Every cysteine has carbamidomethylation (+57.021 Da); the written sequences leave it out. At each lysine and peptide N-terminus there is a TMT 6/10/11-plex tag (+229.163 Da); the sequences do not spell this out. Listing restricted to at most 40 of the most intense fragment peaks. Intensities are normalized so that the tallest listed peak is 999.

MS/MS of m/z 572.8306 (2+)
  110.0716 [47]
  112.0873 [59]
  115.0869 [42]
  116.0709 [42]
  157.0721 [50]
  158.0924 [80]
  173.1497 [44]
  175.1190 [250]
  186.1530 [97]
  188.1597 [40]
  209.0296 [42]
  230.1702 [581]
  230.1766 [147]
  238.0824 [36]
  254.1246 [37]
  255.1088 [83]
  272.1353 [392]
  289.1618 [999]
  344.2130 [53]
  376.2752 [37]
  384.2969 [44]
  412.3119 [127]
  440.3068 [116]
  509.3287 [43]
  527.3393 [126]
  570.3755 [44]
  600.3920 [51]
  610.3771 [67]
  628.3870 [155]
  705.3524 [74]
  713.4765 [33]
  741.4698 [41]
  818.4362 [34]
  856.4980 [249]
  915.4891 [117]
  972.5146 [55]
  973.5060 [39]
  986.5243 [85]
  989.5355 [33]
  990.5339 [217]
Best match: PISTLDNR
Estimated confidence: near certain
Precursor error: +1.4 ppm; Protein match: DnaJ homolog subfamily A member 1 (DNAJA1, P31689); Location: 276-283; Organism: Homo sapiens; Residues whose order the peaks leave open: none
Fragment assignments:
  110.0716 [47] = unassigned
  112.0873 [59] = R-17 immonium
  115.0869 [42] = unassigned
  116.0709 [42] = unassigned
  157.0721 [50] = unassigned
  158.0924 [80] = y(1)-17
  173.1497 [44] = unassigned
  175.1190 [250] = y(1)
  186.1530 [97] = unassigned
  188.1597 [40] = unassigned
  209.0296 [42] = unassigned
  230.1702 [581] = tag ion
  230.1766 [147] = unassigned
  238.0824 [36] = unassigned
  254.1246 [37] = unassigned
  255.1088 [83] = unassigned
  272.1353 [392] = y(2)-17
  289.1618 [999] = y(2)
  344.2130 [53] = unassigned
  376.2752 [37] = unassigned
  384.2969 [44] = unassigned
  412.3119 [127] = a(2)
  440.3068 [116] = b(2)
  509.3287 [43] = b(3)-18
  527.3393 [126] = b(3)
  570.3755 [44] = unassigned
  600.3920 [51] = a(4)
  610.3771 [67] = b(4)-18
  628.3870 [155] = b(4)
  705.3524 [74] = y(6)
  713.4765 [33] = a(5)
  741.4698 [41] = b(5)
  818.4362 [34] = y(7)
  856.4980 [249] = b(6)
  915.4891 [117] = unassigned
  972.5146 [55] = unassigned
  973.5060 [39] = unassigned
  986.5243 [85] = unassigned
  989.5355 [33] = unassigned
  990.5339 [217] = unassigned

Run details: Sample origin: Homo sapiens. Sample details: run type: fraction series; material: cells; fraction: 4. Protease used: trypsin. MS2 spectra: HCD, acquired on Q Exactive HF.